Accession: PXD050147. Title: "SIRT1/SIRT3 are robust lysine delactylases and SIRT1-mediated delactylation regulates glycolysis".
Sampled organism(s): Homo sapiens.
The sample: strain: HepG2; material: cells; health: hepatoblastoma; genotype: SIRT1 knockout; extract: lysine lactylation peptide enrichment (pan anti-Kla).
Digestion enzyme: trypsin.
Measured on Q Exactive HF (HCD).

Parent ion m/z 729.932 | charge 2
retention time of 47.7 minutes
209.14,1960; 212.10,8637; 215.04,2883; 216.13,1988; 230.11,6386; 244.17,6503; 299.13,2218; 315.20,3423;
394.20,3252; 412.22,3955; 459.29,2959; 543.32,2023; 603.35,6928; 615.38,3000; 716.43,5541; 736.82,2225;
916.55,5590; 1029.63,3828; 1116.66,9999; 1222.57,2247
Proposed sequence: ASAISIK[Lactyl]LGSSKPK
Posterior probability: 75%
Also possible: none
Observed mass: 1457.849 Da
Fragment ions: y_2 (244.17) | y_4 (459.29) | y_6 (603.35) | y_7 (716.43) | y_8 (916.55) | y_9 (1029.63) | y_10 (1116.66) | y_11^2+ (615.38) | b_3 (230.11) | b_6 (543.32) | b_3-H2O (212.10) | b_5-H2O (412.22) | int(SK) (216.13)